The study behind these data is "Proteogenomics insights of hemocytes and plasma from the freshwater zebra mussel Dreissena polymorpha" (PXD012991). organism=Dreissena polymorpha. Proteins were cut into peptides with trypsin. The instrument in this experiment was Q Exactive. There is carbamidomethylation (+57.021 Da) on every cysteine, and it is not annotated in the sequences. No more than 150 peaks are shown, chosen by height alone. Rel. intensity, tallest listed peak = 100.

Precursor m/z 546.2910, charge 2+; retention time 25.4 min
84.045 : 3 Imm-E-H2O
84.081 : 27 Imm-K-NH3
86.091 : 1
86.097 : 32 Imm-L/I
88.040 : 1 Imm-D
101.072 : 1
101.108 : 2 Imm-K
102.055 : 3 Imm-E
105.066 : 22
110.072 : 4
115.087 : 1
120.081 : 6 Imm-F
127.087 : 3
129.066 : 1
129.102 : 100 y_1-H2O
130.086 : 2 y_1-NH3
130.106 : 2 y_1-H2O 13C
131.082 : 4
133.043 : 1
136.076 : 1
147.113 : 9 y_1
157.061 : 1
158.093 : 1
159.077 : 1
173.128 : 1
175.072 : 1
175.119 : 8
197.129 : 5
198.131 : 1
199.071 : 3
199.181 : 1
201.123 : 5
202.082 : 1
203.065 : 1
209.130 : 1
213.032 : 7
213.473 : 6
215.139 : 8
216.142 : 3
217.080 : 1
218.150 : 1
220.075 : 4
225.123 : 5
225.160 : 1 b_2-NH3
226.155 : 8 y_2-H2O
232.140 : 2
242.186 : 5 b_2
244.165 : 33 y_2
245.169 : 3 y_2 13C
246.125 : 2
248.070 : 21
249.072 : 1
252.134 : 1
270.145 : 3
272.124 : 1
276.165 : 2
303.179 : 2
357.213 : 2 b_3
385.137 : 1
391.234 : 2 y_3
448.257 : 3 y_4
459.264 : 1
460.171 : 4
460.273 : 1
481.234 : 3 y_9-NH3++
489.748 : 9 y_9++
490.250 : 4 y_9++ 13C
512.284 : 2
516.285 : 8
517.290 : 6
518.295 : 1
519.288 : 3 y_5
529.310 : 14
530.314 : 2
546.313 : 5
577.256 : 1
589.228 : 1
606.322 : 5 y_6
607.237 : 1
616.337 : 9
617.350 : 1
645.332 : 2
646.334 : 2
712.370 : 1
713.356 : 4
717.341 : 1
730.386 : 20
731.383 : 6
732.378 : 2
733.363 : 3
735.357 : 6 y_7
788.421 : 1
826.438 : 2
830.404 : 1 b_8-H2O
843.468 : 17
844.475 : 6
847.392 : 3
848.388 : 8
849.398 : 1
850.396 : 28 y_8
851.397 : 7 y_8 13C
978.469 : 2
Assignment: LKDESAGFPK, probability 0.99
Formula: C49H78N12O16
Share of listed intensity explained: 52%
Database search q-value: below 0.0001
Protein: TCTP domain-containing protein (DPMN_139283, A0A9D4G983)
Residues: 78-87
Organism: Dreissena polymorpha
Precursor neutral mass: 1090.567 Da
Probably mixed in: ELDSEGGVAGR (2+, m/z 545.26): 175.119 [y_1] | 232.140 [y_2] | 303.179 [y_3] | 459.264 [y_5] | 516.285 [y_6] | 645.332 [y_7] | 847.392 [y_9]